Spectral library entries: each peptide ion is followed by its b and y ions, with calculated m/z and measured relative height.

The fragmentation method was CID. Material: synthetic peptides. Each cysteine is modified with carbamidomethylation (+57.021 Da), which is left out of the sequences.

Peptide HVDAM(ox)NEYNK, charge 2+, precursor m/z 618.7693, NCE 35
237.135 / 26 <b2>; 261.156 / 1 <y2>; 334.156 / 7 <y5²⁺>; 352.162 / 10 <b3>; 407.163 / 2 <b7²⁺>; 423.199 / 5 <b4>; 424.219 / 7 <y3>; 550.240 / 4 <y9²⁺>;
553.262 / 4 <y4>; 570.234 / 12 <b5>; 667.305 / 3 <y5>; 684.277 / 2 <b6>; 813.320 / 19 <b7>; 814.340 / 9 <y6>; 885.377 / 13 <y7>; 976.383 / 13 <b8>;
1000.404 / 100 <y8>; 1090.426 / 9 <b9>; 1099.472 / 23 <y9>

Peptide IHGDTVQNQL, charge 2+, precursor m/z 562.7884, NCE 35
251.150 / 4 <b2>; 260.160 / 7 <y2>; 308.172 / 1 <b3>; 312.161 / 1 <b6²⁺>; 374.203 / 18 <y3>; 376.190 / 4 <b7²⁺>; 423.199 / 4 <b4>; 433.212 / 21 <b8²⁺>;
497.241 / 100 <b9²⁺>; 502.262 / 19 <y4>; 506.246 / 6 <y9²⁺>; 524.246 / 6 <b5>; 601.330 / 3 <y5>; 623.315 / 49 <b6>; 702.378 / 2 <y6>; 751.373 / 61 <b7>;
817.405 / 1 <y7>; 865.416 / 19 <b8>; 874.427 / 3 <y8>; 993.475 / 4 <b9>; 1011.485 / 1 <y9>

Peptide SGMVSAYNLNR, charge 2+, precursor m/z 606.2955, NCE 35
175.119 / 1 <y1>; 276.101 / 20 <b3>; 289.162 / 9 <y2>; 340.180 / 1 <y5²⁺>; 375.170 / 24 <b4>; 402.246 / 8 <y3>; 419.214 / 1 <y7²⁺>; 462.202 / 9 <b5>;
468.749 / 8 <y8²⁺>; 516.289 / 24 <y4>; 533.239 / 15 <b6>; 534.269 / 10 <y9²⁺>; 562.779 / 1 <y10²⁺>; 679.352 / 52 <y5>; 696.302 / 9 <b7>; 750.389 / 29 <y6>;
810.345 / 3 <b8>; 837.421 / 100 <y7>; 923.429 / 8 <b9>; 936.490 / 19 <y8>; 1037.472 / 3 <b10>; 1067.530 / 1 <y9>; 1124.552 / 1 <y10>

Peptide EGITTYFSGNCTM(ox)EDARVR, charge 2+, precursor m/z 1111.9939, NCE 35
401.203 / 1 <b4>; 430.288 / 2 <y3>; 501.326 / 100 <y4>; 502.251 / 34 <b5>; 577.258 / 1 <y9²⁺>; 616.353 / 15 <y5>; 634.280 / 1 <y10²⁺>; 665.314 / 2 <b6>;
706.306 / 2 <y12²⁺>; 745.395 / 2 <y6>; 779.840 / 3 <y13²⁺>; 812.383 / 5 <b7>; 861.372 / 8 <y14²⁺>; 892.431 / 1 <y7>; 899.415 / 2 <b8>; 956.436 / 4 <b9>;
962.420 / 5 <y16²⁺>; 975.404 / 5 <b17²⁺>; 993.478 / 3 <y8>; 1018.962 / 4 <y17²⁺>; 1024.938 / 1 <b18²⁺>; 1153.509 / 1 <y9>; 1230.510 / 2 <b11>; 1267.552 / 1 <y10>;
1324.573 / 2 <y11>; 1331.557 / 9 <b12>; 1411.605 / 1 <y12>; 1478.593 / 6 <b13>; 1558.674 / 1 <y13>; 1607.635 / 3 <b14>; 1721.737 / 1 <y14>; 1722.662 / 15 <b15>;
1793.699 / 1 <b16>; 1923.832 / 1 <y16>; 1949.800 / 1 <b17>

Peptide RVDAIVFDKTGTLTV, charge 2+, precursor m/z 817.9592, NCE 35
256.177 / 2 <b2>; 332.218 / 1 <y3>; 360.219 / 1 <y7²⁺>; 371.204 / 29 <b3>; 401.235 / 1 <b7²⁺>; 433.266 / 1 <y4>; 442.241 / 15 <b4>; 490.287 / 2 <y5>;
491.266 / 1 <y9²⁺>; 522.795 / 1 <b9²⁺>; 555.325 / 54 <b5>; 573.319 / 12 <b10²⁺>; 591.335 / 6 <y6>; 597.342 / 1 <y11²⁺>; 601.830 / 2 <b11²⁺>; 652.354 / 4 <b12²⁺>;
654.393 / 100 <b6>; 708.896 / 11 <b13²⁺>; 719.430 / 40 <y7>; 739.909 / 1 <y14²⁺>; 759.420 / 18 <b14²⁺>; 801.462 / 62 <b7>; 834.457 / 8 <y8>; 916.489 / 73 <b8>;
981.525 / 13 <y9>; 1044.584 / 28 <b9>; 1080.594 / 7 <y10>; 1145.631 / 6 <b10>; 1193.678 / 3 <y11>; 1202.653 / 4 <b11>; 1264.715 / 17 <y12>; 1303.700 / 2 <b12>;
1379.742 / 1 <y13>; 1416.785 / 1 <b13>; 1478.810 / 1 <y14>

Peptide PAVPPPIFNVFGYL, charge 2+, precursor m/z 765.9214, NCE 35
268.166 / 27 <b3>; 295.165 / 1 <y2>; 352.187 / 1 <y3>; 365.218 / 1 <b4>; 462.271 / 1 <b5>; 499.255 / 4 <y4>; 559.324 / 1 <b6>; 598.324 / 1 <y5>;
672.408 / 4 <b7>; 712.366 / 4 <y6>; 819.476 / 5 <b8>; 859.435 / 4 <y7>; 933.519 / 2 <b9>; 972.519 / 1 <y8>; 1032.588 / 7 <b10>; 1069.572 / 1 <y9>;
1166.625 / 1 <y10>; 1179.656 / 4 <b11>; 1236.678 / 8 <b12>; 1263.677 / 100 <y11>; 1362.746 / 1 <y12>; 1399.741 / 1 <b13>; 1433.783 / 1 <y13>

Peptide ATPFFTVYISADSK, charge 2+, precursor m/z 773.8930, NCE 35
234.145 / 1 <y2>; 349.172 / 1 <y3>; 392.198 / 1 <y7²⁺>; 417.213 / 1 <b4>; 420.209 / 3 <y4>; 441.732 / 1 <y8²⁺>; 492.256 / 1 <y9²⁺>; 507.241 / 6 <y5>;
564.282 / 2 <b5>; 565.790 / 1 <y10²⁺>; 620.325 / 4 <y6>; 639.324 / 2 <y11²⁺>; 665.329 / 1 <b6>; 687.851 / 100 <y12²⁺>; 738.374 / 1 <y13²⁺>; 783.388 / 8 <y7>;
882.457 / 3 <y8>; 927.461 / 2 <b8>; 983.504 / 6 <y9>; 1040.545 / 5 <b9>; 1127.577 / 3 <b10>; 1130.573 / 4 <y10>; 1198.614 / 1 <b11>; 1277.641 / 1 <y11>;
1313.641 / 1 <b12>; 1374.694 / 4 <y12>; 1400.673 / 1 <b13>

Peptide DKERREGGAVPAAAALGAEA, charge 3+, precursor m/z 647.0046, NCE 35
187.090 / 1 <b3²⁺>; 219.098 / 4 <y2>; 244.129 / 2 <b2>; 265.140 / 1 <b4²⁺>; 290.135 / 1 <y3>; 343.191 / 2 <b5²⁺>; 347.156 / 12 <y4>; 373.172 / 4 <b3>;
436.223 / 3 <b7²⁺>; 460.240 / 9 <y5>; 529.273 / 7 <b4>; 531.277 / 25 <y6>; 549.786 / 14 <b10²⁺>; 598.313 / 10 <b11²⁺>; 602.314 / 58 <y7>; 633.831 / 12 <b12²⁺>;
669.350 / 9 <b13²⁺>; 673.352 / 4 <y8>; 685.374 / 10 <b5>; 704.868 / 34 <b14²⁺>; 705.870 / 12 <y16²⁺>; 740.387 / 75 <b15²⁺>; 744.389 / 4 <y9>; 783.921 / 31 <y17²⁺>;
796.929 / 77 <b16²⁺>; 814.417 / 8 <b6>; 825.440 / 50 <b17²⁺>; 841.441 / 8 <y10>; 848.442 / 34 <y18²⁺>; 860.958 / 100 <b18²⁺>; 871.438 / 7 <b7>; 912.490 / 9 <y19²⁺>;
925.479 / 6 <b19²⁺>; 928.460 / 2 <b8>; 940.510 / 27 <y11>; 999.497 / 2 <b9>; 1011.547 / 1 <y12>; 1068.568 / 1 <y13>; 1098.565 / 1 <b10>; 1125.590 / 1 <y14>;
1195.618 / 1 <b11>; 1254.632 / 1 <y15>; 1266.655 / 4 <b12>

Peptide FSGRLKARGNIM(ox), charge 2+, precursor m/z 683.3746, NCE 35
279.137 / 3 <y2>; 339.174 / 1 <y6²⁺>; 380.727 / 1 <b7²⁺>; 403.221 / 1 <y7²⁺>; 448.230 / 18 <b4>; 450.202 / 7 <y4>; 458.777 / 16 <b8²⁺>; 459.763 / 2 <y8²⁺>;
487.288 / 10 <b9²⁺>; 544.310 / 28 <b10²⁺>; 561.314 / 5 <b5>; 566.324 / 13 <y10²⁺>; 600.852 / 100 <b11²⁺>; 606.303 / 11 <y5>; 609.840 / 71 <y11²⁺>; 677.340 / 2 <y6>;
689.409 / 4 <b6>; 760.446 / 2 <b7>; 805.435 / 5 <y7>; 916.548 / 6 <b8>; 918.519 / 13 <y8>; 1087.612 / 2 <b10>; 1200.696 / 4 <b11>

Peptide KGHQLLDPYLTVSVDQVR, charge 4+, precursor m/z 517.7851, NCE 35
151.085 / 1 <b4³⁺>; 162.095 / 1 <b3²⁺>; 175.119 / 7 <y1>; 186.124 / 1 <b2>; 226.124 / 5 <b4²⁺>; 226.475 / 5 <b6³⁺>; 259.140 / 1 <y4²⁺>; 264.817 / 1 <b7³⁺>;
274.187 / 8 <y2>; 297.168 / 3 <b8³⁺>; 308.674 / 8 <y5²⁺>; 323.183 / 2 <b3>; 339.208 / 4 <b6²⁺>; 351.522 / 1 <b9³⁺>; 352.190 / 24 <y6²⁺>; 389.217 / 6 <b10³⁺>;
396.722 / 7 <b7²⁺>; 401.725 / 15 <y7²⁺>; 402.246 / 41 <y3>; 422.900 / 16 <b11³⁺>; 445.248 / 5 <b8²⁺>; 452.248 / 15 <y8²⁺>; 455.922 / 21 <b12³⁺>; 484.933 / 35 <b13³⁺>;
508.790 / 100 <y9²⁺>; 526.780 / 14 <b9²⁺>; 556.298 / 10 <b15³⁺>; 564.325 / 3 <b5>; 583.322 / 28 <b10²⁺>; 590.322 / 2 <y10²⁺>; 616.341 / 29 <y5>; 628.339 / 7 <y16³⁺>;
632.007 / 21 <b17³⁺>; 633.846 / 54 <b11²⁺>; 647.346 / 10 <y17³⁺>; 683.380 / 28 <b12²⁺>; 696.362 / 3 <y12²⁺>; 703.373 / 64 <y6>; 726.896 / 23 <b13²⁺>; 752.904 / 1 <y13²⁺>;
776.430 / 4 <b14²⁺>; 792.436 / 9 <b7>; 802.442 / 7 <y7>; 809.446 / 4 <y14²⁺>; 833.944 / 3 <b15²⁺>; 873.475 / 1 <y15²⁺>; 889.489 / 2 <b8>; 897.973 / 4 <b16²⁺>;
903.489 / 3 <y8>; 947.507 / 1 <b17²⁺>; 1052.552 / 1 <b9>; 1266.684 / 1 <b11>

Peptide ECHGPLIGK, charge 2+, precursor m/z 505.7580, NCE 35
147.113 / 5 <y1>; 204.134 / 40 <y2>; 264.181 / 1 <y5²⁺>; 290.081 / 16 <b2>; 291.110 / 1 <b5²⁺>; 292.692 / 1 <y6²⁺>; 317.218 / 13 <y3>; 347.652 / 1 <b6²⁺>;
361.221 / 100 <y7²⁺>; 404.195 / 5 <b7²⁺>; 427.139 / 16 <b3>; 430.302 / 2 <y4>; 432.705 / 9 <b8²⁺>; 441.237 / 53 <y8²⁺>; 484.161 / 14 <b4>; 527.355 / 18 <y5>;
584.377 / 71 <y6>; 694.298 / 8 <b6>; 721.436 / 70 <y7>; 807.382 / 40 <b7>; 864.403 / 18 <b8>; 881.466 / 1 <y8>